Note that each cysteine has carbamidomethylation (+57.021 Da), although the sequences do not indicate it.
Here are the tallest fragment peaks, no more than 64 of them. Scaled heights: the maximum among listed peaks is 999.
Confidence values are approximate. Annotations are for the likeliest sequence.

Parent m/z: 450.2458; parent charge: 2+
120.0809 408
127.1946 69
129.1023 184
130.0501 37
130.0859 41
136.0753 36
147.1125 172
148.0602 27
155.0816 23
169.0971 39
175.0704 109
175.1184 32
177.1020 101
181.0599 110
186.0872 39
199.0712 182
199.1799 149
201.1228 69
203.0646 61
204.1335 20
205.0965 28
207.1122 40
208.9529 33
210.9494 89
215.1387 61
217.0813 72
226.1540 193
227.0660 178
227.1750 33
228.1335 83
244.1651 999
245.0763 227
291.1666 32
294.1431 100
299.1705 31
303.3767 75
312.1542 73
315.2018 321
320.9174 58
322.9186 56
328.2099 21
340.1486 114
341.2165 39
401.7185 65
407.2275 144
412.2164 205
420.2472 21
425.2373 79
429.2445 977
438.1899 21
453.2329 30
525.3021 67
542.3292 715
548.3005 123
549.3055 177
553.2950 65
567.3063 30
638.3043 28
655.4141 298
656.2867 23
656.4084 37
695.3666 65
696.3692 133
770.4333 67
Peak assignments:
y1: 147.1125
y2: 244.1651
y3: 315.2018
y4: 429.2445
y5: 542.3292
y6: 655.4141
y6++: 328.2099
y7: 770.4333
b2: 245.0763
y1-H2O: 129.1023
y1-NH3: 130.0859
y2-H2O: 226.1540
y4-NH3: 412.2164
y5-NH3: 525.3021
b2-H2O: 227.0660
b3-H2O: 340.1486
b4-H2O: 453.2329
a2: 217.0813
internal AP: 169.0971
internal NA: 186.0872
internal LI-CO: 199.1799
internal LI: 227.1750
internal IN: 228.1335
internal INA: 299.1705
internal LIN: 341.2165
Best match: EDLINAPK
Match confidence: 99%
Could also be: n/a
Calculated mass: 898.4760 Da
Matched intensity: 64%
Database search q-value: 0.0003
Order taken from the database: none

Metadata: Cleavage enzyme: trypsin. Fragmentation | HCD.